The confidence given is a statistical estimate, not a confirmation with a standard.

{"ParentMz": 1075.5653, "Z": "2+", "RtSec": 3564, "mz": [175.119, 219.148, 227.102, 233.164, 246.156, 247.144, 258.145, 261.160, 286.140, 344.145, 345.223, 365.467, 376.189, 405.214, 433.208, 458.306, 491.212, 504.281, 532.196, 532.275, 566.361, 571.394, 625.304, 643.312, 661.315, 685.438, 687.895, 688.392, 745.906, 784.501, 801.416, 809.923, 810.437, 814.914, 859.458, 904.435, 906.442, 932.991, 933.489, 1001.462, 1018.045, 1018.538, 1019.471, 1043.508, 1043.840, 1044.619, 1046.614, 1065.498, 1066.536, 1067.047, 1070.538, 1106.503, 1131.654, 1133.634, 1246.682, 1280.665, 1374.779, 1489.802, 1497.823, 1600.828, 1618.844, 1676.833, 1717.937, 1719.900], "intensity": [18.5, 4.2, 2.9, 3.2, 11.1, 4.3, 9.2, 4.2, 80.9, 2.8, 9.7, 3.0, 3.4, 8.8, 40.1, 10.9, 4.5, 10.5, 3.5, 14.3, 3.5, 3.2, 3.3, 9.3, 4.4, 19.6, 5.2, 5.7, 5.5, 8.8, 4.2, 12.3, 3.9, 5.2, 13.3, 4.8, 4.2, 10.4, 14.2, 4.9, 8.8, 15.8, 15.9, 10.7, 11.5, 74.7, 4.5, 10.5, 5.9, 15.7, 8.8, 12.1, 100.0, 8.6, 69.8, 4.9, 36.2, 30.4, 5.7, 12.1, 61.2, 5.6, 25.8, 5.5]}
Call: DGLFVEDKDSPYVNLLVAR
Assignment confidence: secure
Modified residues: none | Formula: C97H152N24O31 | Calculated monoisotopic mass: 2149.1055 Da | Share of listed intensity explained: 88% | Cleavages seen: 16 of 18 | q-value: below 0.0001
Peak labels: 175.119 [y1+], 219.148 [internal FV-CO], 233.164 [internal LF-CO], 246.156 [y2+], 247.144 [internal FV], 258.145 [a3+], 261.160 [internal LF], 286.140 [b3+], 344.145 [internal VED], 345.223 [y3+], 376.189 [internal FVE], 405.214 [a4+], 433.208 [b4+], 458.306 [y4+], 491.212 [internal FVED], 504.281 [a5+], 532.275 [b5+], 571.394 [y5+], 643.312 [b6-H2O+], 661.315 [b6+], 685.438 [y6+], 687.895 [y12++], 688.392 [y12++ iso1], 784.501 [y7+], 801.416 [y14-NH3++], 809.923 [y14++], 859.458 [y15++], 904.435 [b8+], 932.991 [y16++], 933.489 [y16++ iso1], 1001.462 [b9-H2O+], 1018.045 [y18++], 1018.538 [y18++ iso1], 1019.471 [b9+], 1044.619 [y9+], 1066.536 [prec-H2O++], 1067.047 [prec-NH3++], 1106.503 [b10+], 1131.654 [y10+], 1246.682 [y11+], 1374.779 [y12+], 1489.802 [y13+], 1600.828 [y14-H2O+], 1618.844 [y14+], 1717.937 [y15+]

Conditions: enzyme=trypsin. Fragmentation: HCD; instrument: Q Exactive HF.